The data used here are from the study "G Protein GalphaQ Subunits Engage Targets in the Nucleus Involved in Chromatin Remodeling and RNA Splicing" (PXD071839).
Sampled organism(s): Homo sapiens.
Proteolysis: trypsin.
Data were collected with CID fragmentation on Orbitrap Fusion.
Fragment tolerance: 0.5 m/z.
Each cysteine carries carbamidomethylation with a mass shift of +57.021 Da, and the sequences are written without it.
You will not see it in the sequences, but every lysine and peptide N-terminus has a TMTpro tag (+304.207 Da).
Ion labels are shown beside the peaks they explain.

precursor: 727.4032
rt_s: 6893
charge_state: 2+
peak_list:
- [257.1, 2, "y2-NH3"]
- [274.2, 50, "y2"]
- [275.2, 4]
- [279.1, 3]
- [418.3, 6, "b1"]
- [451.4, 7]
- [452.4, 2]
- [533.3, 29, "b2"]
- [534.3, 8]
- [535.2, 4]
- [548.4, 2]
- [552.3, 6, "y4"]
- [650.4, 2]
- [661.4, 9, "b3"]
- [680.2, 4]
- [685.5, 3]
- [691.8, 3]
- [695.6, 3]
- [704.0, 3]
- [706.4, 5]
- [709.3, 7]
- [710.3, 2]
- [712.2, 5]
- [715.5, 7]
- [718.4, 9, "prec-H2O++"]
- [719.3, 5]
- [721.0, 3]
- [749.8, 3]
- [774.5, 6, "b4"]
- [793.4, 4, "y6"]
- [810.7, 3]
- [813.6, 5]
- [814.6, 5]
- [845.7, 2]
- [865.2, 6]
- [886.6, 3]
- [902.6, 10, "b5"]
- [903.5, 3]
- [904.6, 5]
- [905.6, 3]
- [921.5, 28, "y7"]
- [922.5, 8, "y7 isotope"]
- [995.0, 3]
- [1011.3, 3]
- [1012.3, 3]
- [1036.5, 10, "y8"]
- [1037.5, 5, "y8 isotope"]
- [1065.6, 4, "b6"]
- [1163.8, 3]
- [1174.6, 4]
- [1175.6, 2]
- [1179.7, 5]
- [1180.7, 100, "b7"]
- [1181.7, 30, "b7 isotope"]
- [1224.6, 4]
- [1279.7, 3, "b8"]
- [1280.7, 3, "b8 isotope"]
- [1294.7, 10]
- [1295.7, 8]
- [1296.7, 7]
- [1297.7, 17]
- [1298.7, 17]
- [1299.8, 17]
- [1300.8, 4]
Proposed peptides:
* LDQLQYDVR (confident, 99%)
Formula: C58[13C]7H105N15[15N]2O20 | Monoisotopic mass: 1452.7897 Da | Error: +1.5 ppm | Organism: Homo sapiens | Neutral mass: 1452.792 Da